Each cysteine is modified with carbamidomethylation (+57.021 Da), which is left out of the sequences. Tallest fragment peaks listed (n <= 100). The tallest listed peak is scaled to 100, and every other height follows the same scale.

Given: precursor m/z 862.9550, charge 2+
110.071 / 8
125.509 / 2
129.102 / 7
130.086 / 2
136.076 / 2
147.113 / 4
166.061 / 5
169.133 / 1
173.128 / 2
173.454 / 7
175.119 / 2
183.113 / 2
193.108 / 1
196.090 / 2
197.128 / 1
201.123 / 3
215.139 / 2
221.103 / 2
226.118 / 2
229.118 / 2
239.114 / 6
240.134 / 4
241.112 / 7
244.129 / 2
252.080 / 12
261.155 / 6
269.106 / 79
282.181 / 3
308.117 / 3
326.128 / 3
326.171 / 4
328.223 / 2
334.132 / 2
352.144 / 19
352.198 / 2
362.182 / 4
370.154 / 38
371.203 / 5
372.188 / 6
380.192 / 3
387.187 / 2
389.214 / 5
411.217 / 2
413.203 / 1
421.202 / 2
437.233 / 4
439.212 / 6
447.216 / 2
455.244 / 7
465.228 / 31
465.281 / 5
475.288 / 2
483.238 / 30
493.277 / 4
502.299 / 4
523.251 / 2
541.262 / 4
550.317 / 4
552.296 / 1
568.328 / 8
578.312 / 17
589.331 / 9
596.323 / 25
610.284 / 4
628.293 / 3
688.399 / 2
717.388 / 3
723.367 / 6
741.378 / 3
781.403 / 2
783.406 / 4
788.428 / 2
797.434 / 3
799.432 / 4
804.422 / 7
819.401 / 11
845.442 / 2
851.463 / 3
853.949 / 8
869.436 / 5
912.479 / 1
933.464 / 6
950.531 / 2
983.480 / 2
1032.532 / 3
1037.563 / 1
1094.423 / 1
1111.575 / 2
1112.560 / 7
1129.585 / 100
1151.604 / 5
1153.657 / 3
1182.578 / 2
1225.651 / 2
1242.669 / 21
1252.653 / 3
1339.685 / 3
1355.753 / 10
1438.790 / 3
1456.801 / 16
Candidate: MHTIIPVESQSIQNK
Confidence: confident, 99%
Modifications: none
Matched intensity: 78%
Protein: KilA-N DNA-binding domain-containing protein (SMUL_2561, A0AA86AQ37)
Residues: 1-15
Protein's organism: Sulfurospirillum multivorans
Precursor neutral mass: 1723.895 Da
Order not shown by the fragments: none
Peak assignments: 147.113 = y1 | 261.155 = y2 | 389.214 = y3 | 502.299 = y4 | 589.331 = y5 | 717.388 = y6 | 804.422 = y7 | 933.464 = y8 | 1032.532 = y9 | 1129.585 = y10 | 1242.669 = y11 | 1355.753 = y12 | 1456.801 = y13 | 797.434 = y14++ | 269.106 = b2 | 370.154 = b3 | 483.238 = b4 | 596.323 = b5 | 129.102 = y1-H2O | 130.086 = y1-NH3 | 244.129 = y2-NH3 | 371.203 = y3-H2O | 372.188 = y3-NH3 | 1111.575 = y10-H2O | 1112.560 = y10-NH3 | 1225.651 = y11-NH3 | 1438.790 = y13-H2O | 788.428 = y14-H2O++ | 352.144 = b3-H2O | 465.228 = b4-H2O | 578.312 = b5-H2O | 241.112 = a2 | 455.244 = a4 | 568.328 = a5 | 853.949 = prec-H2O++ | 169.133 = PV-CO internal | 173.128 = SI-CO internal | 183.113 = SI-H2O internal | 197.128 = PV internal | 201.123 = SI internal | 215.139 = TI internal | 221.103 = HT-H2O internal | 229.118 = VE internal | 239.114 = HT internal | 326.171 = PVE internal | 328.223 = TII internal | 352.198 = HTI internal | 413.203 = PVES internal | 465.281 = HTII internal | 541.262 = PVESQ internal | 628.293 = PVESQS internal | 110.071 = H immonium

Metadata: Organisms in this study: Sulfurospirillum multivorans and Sulfurospirillum cavolei NBRC 109482. Sample details: material: cells; extract: crude extract, short SDS gel cleanup. enzyme=trypsin. The instrument was Orbitrap Fusion, and the fragmentation method was HCD.